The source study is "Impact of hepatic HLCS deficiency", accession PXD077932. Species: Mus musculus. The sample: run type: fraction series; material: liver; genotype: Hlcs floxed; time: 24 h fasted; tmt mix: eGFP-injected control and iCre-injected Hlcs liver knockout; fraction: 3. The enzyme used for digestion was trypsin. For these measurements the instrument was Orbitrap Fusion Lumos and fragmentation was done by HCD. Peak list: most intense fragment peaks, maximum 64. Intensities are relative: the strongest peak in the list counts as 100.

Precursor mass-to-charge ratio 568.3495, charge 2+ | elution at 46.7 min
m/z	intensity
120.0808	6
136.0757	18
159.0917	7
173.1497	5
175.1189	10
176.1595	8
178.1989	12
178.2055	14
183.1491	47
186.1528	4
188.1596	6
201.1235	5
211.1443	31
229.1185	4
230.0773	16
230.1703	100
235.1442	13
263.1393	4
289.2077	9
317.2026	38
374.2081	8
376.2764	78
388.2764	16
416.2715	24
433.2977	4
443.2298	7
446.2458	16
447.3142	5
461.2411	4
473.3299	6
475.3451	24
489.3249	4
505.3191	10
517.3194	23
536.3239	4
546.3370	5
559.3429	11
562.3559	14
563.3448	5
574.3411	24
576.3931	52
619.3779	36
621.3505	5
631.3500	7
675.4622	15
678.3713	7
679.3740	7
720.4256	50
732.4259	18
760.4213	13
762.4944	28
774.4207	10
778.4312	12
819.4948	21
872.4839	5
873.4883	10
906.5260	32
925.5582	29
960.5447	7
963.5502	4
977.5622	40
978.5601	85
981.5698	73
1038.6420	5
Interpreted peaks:
376.28: y1 +K[+229.1629]
475.35: y2 +V
576.39: y3 +T
675.46: y4 +V
762.49: y5 +S
925.56: y6 +Y
1038.64: y7 +L
211.14: b2 +PL
374.21: b3 +Y
461.24: b4 +S
760.42: b7 +VTV
443.23: b4-H2O
183.15: a2
732.43: a7
559.34: prec-H2O^2
136.08: Y immonium
230.17: tag ion
What it could be:
- PLYSVTVK[+229.1629] (prob. 99%)
Precursor error: -0.6 ppm
Matched intensity: 40%
Cleavages seen: 7 of 7
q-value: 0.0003
Order not shown by the fragments: none